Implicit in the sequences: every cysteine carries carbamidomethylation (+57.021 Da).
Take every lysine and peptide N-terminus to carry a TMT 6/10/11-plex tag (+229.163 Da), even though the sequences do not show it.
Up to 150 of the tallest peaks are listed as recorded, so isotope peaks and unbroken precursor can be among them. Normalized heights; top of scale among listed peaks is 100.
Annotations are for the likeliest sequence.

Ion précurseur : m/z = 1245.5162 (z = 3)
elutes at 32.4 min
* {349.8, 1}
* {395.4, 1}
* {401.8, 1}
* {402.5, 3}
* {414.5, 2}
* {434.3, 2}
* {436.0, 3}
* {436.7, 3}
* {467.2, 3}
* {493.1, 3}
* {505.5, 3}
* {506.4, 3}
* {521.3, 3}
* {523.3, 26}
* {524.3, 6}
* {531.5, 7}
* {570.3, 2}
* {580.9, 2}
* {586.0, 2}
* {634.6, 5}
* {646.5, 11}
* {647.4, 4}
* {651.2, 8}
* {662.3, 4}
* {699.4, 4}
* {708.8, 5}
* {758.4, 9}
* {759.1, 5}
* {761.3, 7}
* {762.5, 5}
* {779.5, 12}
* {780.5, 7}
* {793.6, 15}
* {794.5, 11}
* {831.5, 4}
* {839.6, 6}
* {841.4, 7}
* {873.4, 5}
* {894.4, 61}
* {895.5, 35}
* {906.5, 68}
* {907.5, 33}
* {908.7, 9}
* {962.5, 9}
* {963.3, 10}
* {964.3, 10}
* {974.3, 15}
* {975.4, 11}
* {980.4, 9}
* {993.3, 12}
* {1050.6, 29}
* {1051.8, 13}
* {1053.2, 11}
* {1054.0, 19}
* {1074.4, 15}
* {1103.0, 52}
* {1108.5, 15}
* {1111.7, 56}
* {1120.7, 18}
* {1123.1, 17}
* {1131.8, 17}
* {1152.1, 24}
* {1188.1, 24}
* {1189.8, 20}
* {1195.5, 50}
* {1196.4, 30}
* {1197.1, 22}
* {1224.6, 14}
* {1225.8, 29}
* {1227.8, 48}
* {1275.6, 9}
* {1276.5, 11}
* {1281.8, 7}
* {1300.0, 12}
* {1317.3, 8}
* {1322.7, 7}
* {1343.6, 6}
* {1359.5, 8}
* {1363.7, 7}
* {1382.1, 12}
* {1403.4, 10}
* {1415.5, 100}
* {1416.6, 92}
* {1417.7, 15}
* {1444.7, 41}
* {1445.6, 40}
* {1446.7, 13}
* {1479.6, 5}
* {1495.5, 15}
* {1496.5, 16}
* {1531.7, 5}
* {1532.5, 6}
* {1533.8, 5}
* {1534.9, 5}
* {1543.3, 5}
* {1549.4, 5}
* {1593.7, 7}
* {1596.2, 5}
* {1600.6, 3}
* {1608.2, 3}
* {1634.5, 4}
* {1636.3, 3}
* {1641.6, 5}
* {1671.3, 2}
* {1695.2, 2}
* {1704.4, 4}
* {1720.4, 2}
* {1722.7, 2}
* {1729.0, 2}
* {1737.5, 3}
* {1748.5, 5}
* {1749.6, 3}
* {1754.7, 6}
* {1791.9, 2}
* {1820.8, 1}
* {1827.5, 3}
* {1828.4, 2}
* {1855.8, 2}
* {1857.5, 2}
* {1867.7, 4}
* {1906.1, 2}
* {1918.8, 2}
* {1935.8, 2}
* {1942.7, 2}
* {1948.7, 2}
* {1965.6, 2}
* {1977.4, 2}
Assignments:
mz,ion
523.3,y5
651.2,y6
779.5,y7
894.4,y8
993.3,y9
1108.5,y10
1195.5,y11
839.6,y15²⁺
1227.8,y21²⁺
646.5,b4
906.5,b6
1050.6,b8
1224.6,b10
1444.7,b12
1531.7,b13
1942.7,b16
761.3,y7-H2O
1593.7,y29-H2O²⁺
980.4,b17-H3PO4²⁺
1111.7,b19-H3PO4²⁺
1322.7,b23-H3PO4²⁺
1533.8,b26-H2O²⁺
1415.5,y13 or y26²⁺
524.3,y5 iso1
647.4,b4 iso1
780.5,y7 iso1
895.5,y8 iso1
907.5,b6 iso1
1051.8,b8 iso1
1196.4,y11 iso1
1445.6,b12 iso1
Suggested sequence: ATEDFLGSSSGYSS[Phospho]EDDYVGYSDVDQQSSSSR (confidence 65%) / ATEDFLGSSSGYSSEDDYVGYS[Phospho]DVDQQSSSSR (confidence 20%) / ATEDFLGSSSGYS[Phospho]SEDDYVGYSDVDQQSSSSR (confidence 5%)
Localization is not certain.
Protein's organism: Homo sapiens

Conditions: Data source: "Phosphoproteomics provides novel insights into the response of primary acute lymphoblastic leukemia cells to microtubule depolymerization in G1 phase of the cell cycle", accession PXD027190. This one is from Homo sapiens. Enzyme: trypsin. For these measurements the instrument was Orbitrap Fusion Lumos. Expect fragment mass errors of up to 0.5 m/z.